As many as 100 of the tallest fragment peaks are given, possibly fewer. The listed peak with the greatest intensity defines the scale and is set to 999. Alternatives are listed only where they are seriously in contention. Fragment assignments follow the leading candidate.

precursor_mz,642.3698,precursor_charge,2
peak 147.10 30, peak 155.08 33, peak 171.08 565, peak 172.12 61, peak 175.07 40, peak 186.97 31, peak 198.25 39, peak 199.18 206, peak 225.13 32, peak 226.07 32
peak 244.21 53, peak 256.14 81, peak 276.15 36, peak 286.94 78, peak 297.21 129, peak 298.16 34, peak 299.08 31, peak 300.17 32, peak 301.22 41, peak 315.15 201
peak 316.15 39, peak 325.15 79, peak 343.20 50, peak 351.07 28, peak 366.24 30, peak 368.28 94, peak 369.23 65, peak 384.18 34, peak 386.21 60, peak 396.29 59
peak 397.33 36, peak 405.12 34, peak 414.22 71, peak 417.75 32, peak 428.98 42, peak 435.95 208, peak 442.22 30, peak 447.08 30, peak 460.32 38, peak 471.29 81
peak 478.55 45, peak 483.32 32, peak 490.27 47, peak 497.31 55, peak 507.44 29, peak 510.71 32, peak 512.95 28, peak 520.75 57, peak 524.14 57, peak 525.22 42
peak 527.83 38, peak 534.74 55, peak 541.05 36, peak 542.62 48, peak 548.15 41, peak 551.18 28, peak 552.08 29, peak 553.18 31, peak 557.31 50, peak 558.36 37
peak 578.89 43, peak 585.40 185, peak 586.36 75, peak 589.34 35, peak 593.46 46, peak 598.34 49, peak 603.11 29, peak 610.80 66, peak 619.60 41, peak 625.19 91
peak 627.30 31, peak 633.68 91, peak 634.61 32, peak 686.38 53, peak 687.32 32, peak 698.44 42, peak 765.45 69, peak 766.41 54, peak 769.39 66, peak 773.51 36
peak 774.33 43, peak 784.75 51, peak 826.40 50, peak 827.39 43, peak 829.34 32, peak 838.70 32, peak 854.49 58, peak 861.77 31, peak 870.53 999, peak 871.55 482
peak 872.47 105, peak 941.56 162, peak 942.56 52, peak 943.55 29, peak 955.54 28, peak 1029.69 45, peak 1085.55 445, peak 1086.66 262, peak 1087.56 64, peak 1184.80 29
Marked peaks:
m/z 175.07: y1+ +R
m/z 276.15: y2+ +T
m/z 585.40: y5+ +PVI
m/z 686.38: y6+ +T
m/z 773.51: y7+ +S
m/z 870.53: y8+ +P
m/z 435.95: y8++
m/z 941.56: y9+ +A
m/z 1085.55: y11+ +GS
m/z 199.18: b2+ +VV
m/z 256.14: b3+ +G
m/z 343.20: b4+ +S
m/z 414.22: b5+ +A
m/z 598.34: b7+ +PS
m/z 325.15: b4-H2O+
m/z 396.29: b5-H2O+
m/z 171.08: a2+
m/z 315.15: a4+
m/z 386.21: a5+
m/z 483.32: a6+
m/z 471.29: y4-NH3+ or y9++
m/z 633.68: precursor-H2O++
m/z 586.36: y5+ iso1
m/z 871.55: y8+ iso1
m/z 942.56: y9+ iso1
m/z 1086.66: y11+ iso1
Potential peptides:
#1 VVGSAPSTPVITR, probability 99%
Calculated monoisotopic mass: 1282.7245 Da | Error: +0.4 ppm | Source protein: S-layer domain protein (Ccel_2783, B8I7L0) | Protein positions: 962-974

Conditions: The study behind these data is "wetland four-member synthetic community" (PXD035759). The sample: organism: Ruminiclostridium cellulolyticum + Desulfovibrio vulgaris + Methanospirillum hungatei + Methanosaeta concilii; strain: H10 + Hildenborough + JF-1 + GP6; material: cells (quad-culture cell pellet); medium: modified VM medium with 10 g/L cellulose. Proteins were cut into peptides with trypsin. The instrument was LTQ Orbitrap Elite, and the fragmentation method was HCD. Fragment m/z values are accurate only to about 0.5.